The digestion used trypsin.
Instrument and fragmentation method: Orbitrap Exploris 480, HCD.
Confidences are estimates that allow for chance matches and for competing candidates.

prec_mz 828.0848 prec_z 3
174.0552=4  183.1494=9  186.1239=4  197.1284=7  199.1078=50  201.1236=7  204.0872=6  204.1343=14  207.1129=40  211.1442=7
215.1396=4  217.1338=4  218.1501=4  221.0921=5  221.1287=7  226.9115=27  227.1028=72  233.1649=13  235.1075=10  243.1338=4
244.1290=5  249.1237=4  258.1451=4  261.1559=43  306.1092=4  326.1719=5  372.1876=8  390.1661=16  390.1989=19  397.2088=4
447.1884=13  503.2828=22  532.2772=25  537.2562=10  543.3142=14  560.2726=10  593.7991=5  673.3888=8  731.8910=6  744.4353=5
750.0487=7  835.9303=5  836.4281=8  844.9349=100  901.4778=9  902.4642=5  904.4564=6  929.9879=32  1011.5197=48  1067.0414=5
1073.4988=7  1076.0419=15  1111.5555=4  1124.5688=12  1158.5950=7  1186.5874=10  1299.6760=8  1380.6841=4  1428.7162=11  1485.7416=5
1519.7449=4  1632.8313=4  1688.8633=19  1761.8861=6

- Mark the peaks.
  183.1494  internal LP-CO
186.1239  y(2)-H2O
197.1284  internal TL-H2O
199.1078  internal PE-CO
204.1343  y(2)
207.1129  a(2)
211.1442  internal LP
215.1396  internal TL
221.0921  internal YG
227.1028  internal PE
235.1075  b(2)
243.1338  internal LE
244.1290  y(3)-NH3
261.1559  y(3)
372.1876  y(4)-H2O
390.1661  internal YPE
390.1989  y(4)
397.2088  internal GLPE
447.1884  internal PEYG
503.2828  y(5)
560.2726  internal PEYGL
673.3888  y(7)
731.8910  y(14)^2
750.0487  y(21)^3
835.9303  y(16)-H2O^2
836.4281  y(16)-NH3^2
844.9349  y(16)^2
901.4778  y(17)^2
904.4564  y(9)
929.9879  y(18)^2
1011.5197  y(19)^2
1067.0414  y(20)-H2O^2
1076.0419  y(20)^2
1124.5688  y(21)^2
1688.8633  y(16)

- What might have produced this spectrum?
  AYPEYGLPETSRTLC[+57.0215]AGILEGGK, almost certain, 99%